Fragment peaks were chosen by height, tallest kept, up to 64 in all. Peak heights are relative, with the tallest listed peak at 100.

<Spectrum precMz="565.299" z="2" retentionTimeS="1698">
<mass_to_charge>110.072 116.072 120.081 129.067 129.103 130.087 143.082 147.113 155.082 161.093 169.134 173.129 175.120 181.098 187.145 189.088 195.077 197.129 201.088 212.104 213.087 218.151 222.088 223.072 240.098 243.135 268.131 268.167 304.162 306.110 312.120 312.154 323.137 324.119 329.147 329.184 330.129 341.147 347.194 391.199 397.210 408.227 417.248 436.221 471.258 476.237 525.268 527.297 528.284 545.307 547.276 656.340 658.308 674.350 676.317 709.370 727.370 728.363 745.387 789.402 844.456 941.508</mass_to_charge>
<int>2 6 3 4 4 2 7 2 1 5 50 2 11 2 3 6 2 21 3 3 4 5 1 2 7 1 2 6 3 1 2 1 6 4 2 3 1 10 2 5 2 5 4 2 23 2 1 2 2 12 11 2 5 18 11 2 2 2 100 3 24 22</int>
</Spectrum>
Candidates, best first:
  STPVAEQIER, probability 0.99
Molecular formula: C47H80N14O18 | Protein: Drebrin (DBN1, Q16643) | Organism: Homo sapiens
Matched peaks:
161.09	a2
169.13	PV-CO internal
175.12	y1
189.09	b2
197.13	PV internal
201.09	AE internal
243.14	IE internal
268.13	b3-H2O
268.17	PVA internal
304.16	y2
329.15	AEQ internal
397.21	PVAE internal
417.25	y3
471.26	y8 2+
525.27	PVAEQ internal
527.30	y4-H2O
528.28	y4-NH3
545.31	y4
656.34	y5-H2O
674.35	y5
727.37	y6-H2O
728.36	y6-NH3
745.39	y6
844.46	y7
941.51	y8

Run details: The sample was sourced from Homo sapiens. Note that fragmentation was by HCD.